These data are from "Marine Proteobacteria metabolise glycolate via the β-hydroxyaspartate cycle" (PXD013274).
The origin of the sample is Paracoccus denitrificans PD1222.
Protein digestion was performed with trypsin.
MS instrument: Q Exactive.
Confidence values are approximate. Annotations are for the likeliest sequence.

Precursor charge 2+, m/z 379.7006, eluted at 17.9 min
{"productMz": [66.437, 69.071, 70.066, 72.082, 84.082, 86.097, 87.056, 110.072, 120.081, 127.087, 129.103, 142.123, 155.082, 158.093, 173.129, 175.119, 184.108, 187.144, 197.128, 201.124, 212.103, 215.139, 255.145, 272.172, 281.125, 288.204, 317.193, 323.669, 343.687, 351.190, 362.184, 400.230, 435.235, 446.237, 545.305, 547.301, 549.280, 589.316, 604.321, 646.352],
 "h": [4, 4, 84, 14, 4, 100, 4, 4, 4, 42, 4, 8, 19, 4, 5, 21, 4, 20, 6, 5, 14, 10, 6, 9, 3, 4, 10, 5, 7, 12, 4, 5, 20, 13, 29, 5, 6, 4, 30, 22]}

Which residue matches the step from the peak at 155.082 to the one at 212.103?
The spacing of 57.021 matches glycine (G), whose residue mass is 57.021.

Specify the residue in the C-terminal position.
Arginine, symbol R.

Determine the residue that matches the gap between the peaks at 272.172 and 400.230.
The difference is 128.058, which corresponds to glutamine (Q), residue mass 128.059.

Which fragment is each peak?
175.119 → y1+
272.172 → y2+
400.230 → y3+
547.301 → y4+
604.321 → y5+
351.190 → y6++
155.082 → b2+
212.103 → b3+
158.093 → y1-NH3+
255.145 → y2-NH3+
127.087 → a2+
184.108 → a3+
70.066 → imm(P)
120.081 → imm(F)

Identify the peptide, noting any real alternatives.
GPGFQPR
Confidence: confident

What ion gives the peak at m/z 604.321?
The signal at m/z 604.321 corresponds to y5+, namely the last 5 residues (GFQPR), charge 1+.

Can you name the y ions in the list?
y1, y2, y3, y4, y5 and y6.

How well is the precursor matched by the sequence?
Computed m/z 379.7008, giving -0.6 ppm error.

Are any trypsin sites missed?
No missed cleavages.